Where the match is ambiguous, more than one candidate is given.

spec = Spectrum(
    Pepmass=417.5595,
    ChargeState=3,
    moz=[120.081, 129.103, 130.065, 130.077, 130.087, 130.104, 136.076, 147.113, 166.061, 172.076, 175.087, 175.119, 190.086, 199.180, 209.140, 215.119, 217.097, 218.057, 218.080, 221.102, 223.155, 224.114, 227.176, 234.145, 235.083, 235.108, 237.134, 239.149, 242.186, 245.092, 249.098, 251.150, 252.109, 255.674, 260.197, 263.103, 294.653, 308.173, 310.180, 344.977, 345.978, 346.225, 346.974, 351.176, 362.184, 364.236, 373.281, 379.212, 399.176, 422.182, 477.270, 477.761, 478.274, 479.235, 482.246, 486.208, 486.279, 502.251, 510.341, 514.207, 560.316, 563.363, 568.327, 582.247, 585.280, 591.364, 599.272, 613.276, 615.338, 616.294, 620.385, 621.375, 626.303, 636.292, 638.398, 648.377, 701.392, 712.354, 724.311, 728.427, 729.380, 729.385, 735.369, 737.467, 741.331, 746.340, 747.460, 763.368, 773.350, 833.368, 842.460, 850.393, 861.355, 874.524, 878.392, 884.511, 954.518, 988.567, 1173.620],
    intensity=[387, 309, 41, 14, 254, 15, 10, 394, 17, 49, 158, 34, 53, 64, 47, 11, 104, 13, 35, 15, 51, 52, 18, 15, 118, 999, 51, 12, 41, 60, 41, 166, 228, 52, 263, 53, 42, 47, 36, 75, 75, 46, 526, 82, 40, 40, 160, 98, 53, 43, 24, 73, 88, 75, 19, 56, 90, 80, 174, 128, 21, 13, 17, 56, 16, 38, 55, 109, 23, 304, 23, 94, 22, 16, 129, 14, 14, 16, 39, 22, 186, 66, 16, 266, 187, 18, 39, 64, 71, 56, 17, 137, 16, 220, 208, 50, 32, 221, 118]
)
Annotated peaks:
Imm-F: 120.081
y1-H2O+: 129.103
y1-NH3+: 130.087
y1+: 147.113
internal LL-CO: 199.180
internal HV-CO: 209.140
internal HL-CO: 223.155
internal NH-CO: 224.114
internal LL: 227.176
a2+: 235.108
internal HV: 237.134
y2-H2O+: 242.186
b2-H2O+: 245.092
internal HL: 251.150
internal NH: 252.109
y4++: 255.674
y2+: 260.197
b2+: 263.103
internal NHV: 351.176
internal HLL: 364.236
y3+: 373.281
internal FNH: 399.176
internal VQHL: 478.274
internal NHVQ: 479.235
a4+: 486.208
y8-NH3++: 486.279
internal HVQH: 502.251
y4+: 510.341
b4+: 514.207
y9++: 568.327
a5+: 585.280
b5+: 613.276
y5-NH3+: 621.375
y5+: 638.398
b6-NH3+: 724.311
y6+: 737.467
b6+: 741.331
a7+: 850.393
y7+: 874.524
b7+: 878.392
y8+: 988.567
Potential peptides:
#1 DFNHVQHLLK [99%]
PTMs: none
Precursor error: -0.1 ppm
Intensity explained: 65%
Bonds covered: 9 of 9
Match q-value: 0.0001
Precursor neutral mass: 1249.657 Da
Residues the ladder does not order: none

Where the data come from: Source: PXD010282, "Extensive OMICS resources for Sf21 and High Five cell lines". Species in the dataset: Spodoptera frugiperda and Trichoplusia ni. Conditions of this sample: strain: High Five; material: cells; extract: tryptic peptides, high pH reversed-phase prefractionated; method: MaxQuant Andromeda peak list, HCD FTMS. Proteins were subjected to digestion with trypsin. Fragment m/z values are singly charged equivalents where a charge could be assigned, and as recorded otherwise.